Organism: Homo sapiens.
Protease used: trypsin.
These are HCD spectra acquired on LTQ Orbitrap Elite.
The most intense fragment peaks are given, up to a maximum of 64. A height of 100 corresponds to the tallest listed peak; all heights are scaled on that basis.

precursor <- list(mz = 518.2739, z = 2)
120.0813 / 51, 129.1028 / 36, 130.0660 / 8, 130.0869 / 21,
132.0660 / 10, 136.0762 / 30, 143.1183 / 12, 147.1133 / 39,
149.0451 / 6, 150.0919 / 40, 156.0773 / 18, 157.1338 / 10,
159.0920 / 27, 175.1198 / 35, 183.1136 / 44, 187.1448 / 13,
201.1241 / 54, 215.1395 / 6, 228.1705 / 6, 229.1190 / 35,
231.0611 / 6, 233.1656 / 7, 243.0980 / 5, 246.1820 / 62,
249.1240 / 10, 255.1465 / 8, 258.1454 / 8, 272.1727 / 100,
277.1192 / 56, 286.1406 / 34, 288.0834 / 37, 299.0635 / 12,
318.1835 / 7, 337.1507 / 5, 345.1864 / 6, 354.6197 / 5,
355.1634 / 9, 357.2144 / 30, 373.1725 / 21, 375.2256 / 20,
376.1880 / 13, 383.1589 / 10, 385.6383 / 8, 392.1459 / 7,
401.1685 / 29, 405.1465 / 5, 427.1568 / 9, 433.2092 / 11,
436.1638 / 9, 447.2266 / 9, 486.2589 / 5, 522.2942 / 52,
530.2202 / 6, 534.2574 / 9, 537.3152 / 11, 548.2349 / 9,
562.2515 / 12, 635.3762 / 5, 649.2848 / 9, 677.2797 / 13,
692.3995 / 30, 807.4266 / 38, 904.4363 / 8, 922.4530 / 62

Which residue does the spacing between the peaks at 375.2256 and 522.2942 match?
Difference 147.0686, in line with phenylalanine (F) (residue mass 147.0684).

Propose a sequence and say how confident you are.
1. IDDGIFEVK	very strong

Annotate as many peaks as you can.
120.0813 immonium F | 129.1028 y1-18 | 130.0869 y1-17 | 147.1133 y1 | 201.1241 a2 | 228.1705 y2-18 | 229.1190 b2 | 231.0611 int(DD) | 246.1820 y2 | 249.1240 int(FE-28) | 277.1192 int(FE) | 286.1406 int(DGI) | 288.0834 int(DDG) | 318.1835 int(GIF) | 357.2144 y3-18 | 373.1725 a4 | 375.2256 y3 | 376.1880 int(FEV) | 383.1589 b4-18 | 401.1685 b4 | 433.2092 int(DGIF) | 447.2266 int(GIFE) | 522.2942 y4 | 635.3762 y5 | 692.3995 y6 | 807.4266 y7 | 904.4363 y8-18 | 922.4530 y8

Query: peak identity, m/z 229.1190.
m/z 229.1190 corresponds to b2, i.e. the first 2 residues (ID), charge 1+.

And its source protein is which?
Heat shock 70 kDa protein 1-like (HSPA1L, P34931), residues 214 to 222 (other genes whose proteins hold it: 1).